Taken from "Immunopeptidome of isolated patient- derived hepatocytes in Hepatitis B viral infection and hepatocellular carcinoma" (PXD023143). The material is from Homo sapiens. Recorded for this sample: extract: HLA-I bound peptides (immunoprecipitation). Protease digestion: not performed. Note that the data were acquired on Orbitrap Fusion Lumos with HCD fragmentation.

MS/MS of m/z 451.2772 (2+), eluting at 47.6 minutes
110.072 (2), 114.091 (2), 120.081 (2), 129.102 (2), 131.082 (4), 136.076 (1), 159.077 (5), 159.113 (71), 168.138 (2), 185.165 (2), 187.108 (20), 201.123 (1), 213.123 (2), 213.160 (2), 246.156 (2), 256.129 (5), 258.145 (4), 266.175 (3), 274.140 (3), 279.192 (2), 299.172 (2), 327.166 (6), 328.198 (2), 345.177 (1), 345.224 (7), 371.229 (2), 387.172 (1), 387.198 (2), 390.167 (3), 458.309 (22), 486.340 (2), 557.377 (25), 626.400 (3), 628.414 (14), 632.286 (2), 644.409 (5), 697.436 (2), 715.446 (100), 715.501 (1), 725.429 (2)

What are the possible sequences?
  SVSAVIVRA, secure

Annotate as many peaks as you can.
[(131.082, "SA-28 internal"), (159.077, "SA internal"), (159.113, "a2"), (185.165, "VI-28 internal"), (187.108, "b2"), (213.160, "VI internal"), (246.156, "y2"), (256.129, "b3-18"), (258.145, "VSA internal"), (274.140, "b3"), (279.192, "y5(2+)"), (327.166, "b4-18"), (328.198, "y3-17"), (345.177, "b4"), (345.224, "y3"), (371.229, "SAVI internal"), (458.309, "y4"), (557.377, "y5"), (628.414, "y6"), (697.436, "y7-18"), (715.446, "y7")]

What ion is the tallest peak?
The signal at m/z 715.446 is annotated y7: the last 7 residues (SAVIVRA), charge 1+.

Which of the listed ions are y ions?
y2, y3, y4, y5, y6 and y7.

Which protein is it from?
Protein sel-1 homolog 3 (SEL1L3, Q68CR1), residues 167 to 175.